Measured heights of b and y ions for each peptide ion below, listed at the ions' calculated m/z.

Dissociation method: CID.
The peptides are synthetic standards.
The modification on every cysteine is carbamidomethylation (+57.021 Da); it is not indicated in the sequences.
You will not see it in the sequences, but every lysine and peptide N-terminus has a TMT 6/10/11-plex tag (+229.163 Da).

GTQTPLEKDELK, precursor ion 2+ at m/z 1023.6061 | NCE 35
376.276 ... 16 "y(1)+";
388.239 ... 5 "b(2)+";
489.360 ... 16 "y(2)+";
516.298 ... 18 "b(3)+";
617.346 ... 27 "b(4)+";
618.402 ... 67 "y(3)+";
657.395 ... 2 "b(8)++";
714.398 ... 2 "b(5)+";
714.909 ... 66 "b(9)++";
733.429 ... 14 "y(4)+";
765.961 ... 10 "y(9)++";
779.430 ... 23 "b(10)++";
827.482 ... 11 "b(6)+";
829.990 ... 4 "y(10)++";
835.972 ... 9 "b(11)++";
880.514 ... 13 "y(11)++";
956.525 ... 32 "b(7)+";
1090.687 ... 35 "y(5)+";
1219.730 ... 10 "y(6)+";
1313.783 ... 10 "b(8)+";
1332.814 ... 3 "y(7)+";
1428.810 ... 100 "b(9)+";
1429.867 ... 95 "y(8)+";
1530.914 ... 13 "y(9)+";
1557.852 ... 16 "b(10)+";
1658.973 ... 3 "y(10)+";
1670.937 ... 18 "b(11)+";
1760.021 ... 4 "y(11)+"

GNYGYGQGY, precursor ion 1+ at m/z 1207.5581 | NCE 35
401.235 ... 12 "b(2)+";
564.298 ... 26 "b(3)+";
621.319 ... 39 "b(4)+";
784.383 ... 57 "b(5)+";
807.331 ... 2 "y(7)+";
841.404 ... 37 "b(6)+";
921.374 ... 1 "y(8)+";
969.463 ... 100 "b(7)+";
1026.484 ... 41 "b(8)+"

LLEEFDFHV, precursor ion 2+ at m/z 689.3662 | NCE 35
255.145 ... 13 "y(2)+";
343.254 ... 3 "b(1)+";
402.214 ... 26 "y(3)+";
456.338 ... 3 "b(2)+";
517.241 ... 2 "y(4)+";
585.381 ... 9 "b(3)+";
630.827 ... 100 "b(8)++";
664.309 ... 5 "y(5)+";
714.424 ... 14 "b(4)+";
793.352 ... 3 "y(6)+";
861.492 ... 5 "b(5)+";
922.394 ... 1 "y(7)+";
976.519 ... 87 "b(6)+";
1035.478 ... 2 "y(8)+";
1123.587 ... 73 "b(7)+"

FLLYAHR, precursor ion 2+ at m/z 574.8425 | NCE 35
175.119 ... 19 "y(1)+";
312.178 ... 4 "y(2)+";
377.239 ... 33 "b(1)+";
383.215 ... 8 "y(3)+";
487.787 ... 18 "b(6)++";
490.323 ... 41 "b(2)+";
546.278 ... 26 "y(4)+";
603.407 ... 32 "b(3)+";
659.362 ... 27 "y(5)+";
766.470 ... 35 "b(4)+";
772.446 ... 45 "y(6)+";
837.507 ... 100 "b(5)+";
974.566 ... 46 "b(6)+"

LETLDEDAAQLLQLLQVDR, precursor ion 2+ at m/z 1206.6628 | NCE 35
343.254 ... 10 "b(1)+";
389.214 ... 3 "y(3)+";
472.297 ... 19 "b(2)+";
517.273 ... 10 "y(4)+";
573.345 ... 10 "b(3)+";
630.357 ... 10 "y(5)+";
684.404 ... 3 "y(12)++";
686.429 ... 20 "b(4)+";
741.917 ... 1 "y(13)++";
743.441 ... 18 "y(6)+";
801.456 ... 64 "b(5)+";
863.952 ... 1 "y(15)++";
871.500 ... 8 "y(7)+";
920.494 ... 3 "y(16)++";
930.498 ... 13 "b(6)+";
971.018 ... 5 "y(17)++";
984.584 ... 19 "y(8)+";
1035.539 ... 5 "y(18)++";
1045.525 ... 100 "b(7)+";
1097.668 ... 18 "y(9)+";
1116.562 ... 31 "b(8)+";
1187.599 ... 24 "b(9)+";
1225.726 ... 14 "y(10)+";
1296.763 ... 21 "y(11)+";
1315.658 ... 16 "b(10)+";
1367.801 ... 75 "y(12)+";
1428.742 ... 33 "b(11)+";
1482.828 ... 22 "y(13)+";
1541.826 ... 28 "b(12)+";
1611.870 ... 90 "y(14)+";
1669.885 ... 19 "b(13)+";
1726.897 ... 19 "y(15)+";
1782.969 ... 14 "b(14)+";
1839.981 ... 13 "y(16)+";
1896.053 ... 10 "b(15)+";
1941.029 ... 8 "y(17)+"

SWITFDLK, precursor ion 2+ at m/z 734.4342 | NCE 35
317.202 ... 11 "b(1)+";
376.276 ... 17 "y(1)+";
489.360 ... 100 "y(2)+";
503.282 ... 26 "b(2)+";
604.387 ... 12 "y(3)+";
616.366 ... 27 "b(3)+";
717.413 ... 12 "b(4)+";
751.455 ... 13 "y(4)+";
852.503 ... 39 "y(5)+";
864.482 ... 6 "b(5)+";
965.587 ... 18 "y(6)+";
979.509 ... 85 "b(6)+";
1092.593 ... 8 "b(7)+";
1151.666 ... 13 "y(7)+"

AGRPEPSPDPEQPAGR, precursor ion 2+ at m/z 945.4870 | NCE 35
400.230 ... 1 "y(4)+";
511.285 ... 3 "b(8)++";
514.330 ... 2 "b(3)+";
528.289 ... 7 "y(5)+";
740.425 ... 10 "b(5)+";
754.384 ... 100 "y(7)+";
924.510 ... 2 "b(7)+";
1136.590 ... 95 "b(9)+";
1150.549 ... 7 "y(11)+";
1362.685 ... 5 "b(11)+";
1376.644 ... 3 "y(13)+";
1490.744 ... 1 "b(12)+"

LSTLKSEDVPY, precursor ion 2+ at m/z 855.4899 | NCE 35
279.134 ... 2 "y(2)+";
343.254 ... 1 "b(1)+";
501.342 ... 2 "b(5)++";
609.379 ... 5 "b(7)++";
644.418 ... 1 "b(4)+";
666.892 ... 100 "b(8)++";
716.427 ... 54 "b(9)++";
764.953 ... 7 "b(10)++";
1001.676 ... 1 "b(5)+";
1332.777 ... 3 "b(8)+";
1367.726 ... 1 "y(10)+";
1431.846 ... 4 "b(9)+"